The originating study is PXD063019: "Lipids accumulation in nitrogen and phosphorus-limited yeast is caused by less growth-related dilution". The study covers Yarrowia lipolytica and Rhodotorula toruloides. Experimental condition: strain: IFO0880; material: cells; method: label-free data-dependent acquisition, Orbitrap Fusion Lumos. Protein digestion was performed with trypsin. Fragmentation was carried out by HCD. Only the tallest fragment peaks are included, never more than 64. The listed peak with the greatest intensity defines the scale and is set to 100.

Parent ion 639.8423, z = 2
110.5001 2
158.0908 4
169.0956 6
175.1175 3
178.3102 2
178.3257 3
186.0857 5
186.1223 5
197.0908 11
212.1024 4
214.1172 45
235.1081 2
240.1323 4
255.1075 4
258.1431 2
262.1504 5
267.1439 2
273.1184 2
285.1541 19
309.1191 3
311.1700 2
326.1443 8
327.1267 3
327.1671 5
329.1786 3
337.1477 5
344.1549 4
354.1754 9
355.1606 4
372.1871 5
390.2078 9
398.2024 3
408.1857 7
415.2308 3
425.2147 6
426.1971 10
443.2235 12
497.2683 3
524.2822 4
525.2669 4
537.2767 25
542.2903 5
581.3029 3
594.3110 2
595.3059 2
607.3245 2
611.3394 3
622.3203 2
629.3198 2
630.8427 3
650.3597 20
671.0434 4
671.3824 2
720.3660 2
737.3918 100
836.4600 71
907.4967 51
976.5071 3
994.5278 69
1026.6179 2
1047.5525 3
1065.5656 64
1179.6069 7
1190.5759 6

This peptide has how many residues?
A total of 12 residues.

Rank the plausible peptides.
* VNASAVSLFQSR [99%]

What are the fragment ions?
y1-NH3 (158.0908), y1 (175.1175), internal NA (186.0857), a2 (186.1223), b2-NH3 (197.0908), b2 (214.1172), internal SAV-H2O (240.1323), internal NAS-H2O (255.1075), internal SAV (258.1431), y2 (262.1504), b3-H2O (267.1439), internal NAS (273.1184), b3 (285.1541), internal ASAV (329.1786), internal NASA (344.1549), b4-H2O (354.1754), b4-NH3 (355.1606), b4 (372.1871), y3 (390.2078), a5 (415.2308), b5-H2O (425.2147), b5-NH3 (426.1971), b5 (443.2235), b6-H2O (524.2822), b6-NH3 (525.2669), y4 (537.2767), b6 (542.2903), y11-H2O++ (581.3029), b7 (629.3198), precursor-H2O++ (630.8427), y5 (650.3597), y6-NH3 (720.3660), y6 (737.3918), y7 (836.4600), y8 (907.4967), y9 (994.5278), y10-H2O (1047.5525), y10 (1065.5656), y11 (1179.6069)